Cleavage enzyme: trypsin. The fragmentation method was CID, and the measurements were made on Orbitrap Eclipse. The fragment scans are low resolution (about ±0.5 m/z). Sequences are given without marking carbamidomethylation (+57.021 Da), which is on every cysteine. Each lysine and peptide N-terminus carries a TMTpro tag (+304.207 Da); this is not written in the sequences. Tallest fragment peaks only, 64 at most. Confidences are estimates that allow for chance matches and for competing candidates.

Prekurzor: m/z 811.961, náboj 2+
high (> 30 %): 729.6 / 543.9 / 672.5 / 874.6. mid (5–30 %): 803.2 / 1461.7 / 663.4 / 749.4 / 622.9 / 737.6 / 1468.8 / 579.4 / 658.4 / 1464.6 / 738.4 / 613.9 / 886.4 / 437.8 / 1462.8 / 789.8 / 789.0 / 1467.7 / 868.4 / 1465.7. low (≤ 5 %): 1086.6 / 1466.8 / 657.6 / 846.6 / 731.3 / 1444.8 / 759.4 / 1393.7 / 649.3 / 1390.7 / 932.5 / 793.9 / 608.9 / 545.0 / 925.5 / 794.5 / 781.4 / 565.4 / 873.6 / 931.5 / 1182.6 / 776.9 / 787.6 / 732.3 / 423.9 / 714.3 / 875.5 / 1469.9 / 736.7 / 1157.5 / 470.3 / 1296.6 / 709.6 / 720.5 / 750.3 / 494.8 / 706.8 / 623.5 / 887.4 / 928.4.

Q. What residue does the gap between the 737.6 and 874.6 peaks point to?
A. The match is histidine (H): gap 137.0, residue mass 137.1.

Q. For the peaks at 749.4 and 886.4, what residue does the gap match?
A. They sit 137.0 apart, and that matches histidine (H) (residue mass 137.1).

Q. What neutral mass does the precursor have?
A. 1621.907 Da, which is the difference m/z − 1.00728 multiplied by 2.

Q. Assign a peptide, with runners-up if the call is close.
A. KHPDASVNF (0.99)

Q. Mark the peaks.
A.
749.4 → y7
886.4 → y8
737.6 → b1
874.6 → b2
1086.6 → b4
543.9 → b4++
579.4 → b5++
622.9 → b6++
672.5 → b7++
729.6 → b8++
731.3 → y7-H2O
868.4 → y8-H2O
613.9 → b6-H2O++
663.4 → b7-H2O++
709.6 → a1
846.6 → a2
803.2 → precursor-H2O++
738.4 → b1 M+1
750.3 → y7 M+1
875.5 → b2 M+1
887.4 → y8 M+1

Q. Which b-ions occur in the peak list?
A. b1, b2, b4, b5, b6, b7 and b8.

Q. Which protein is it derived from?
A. High mobility group protein B1 (Hmgb1, P63158), residues 30 to 38 (other genes whose proteins hold it: 1).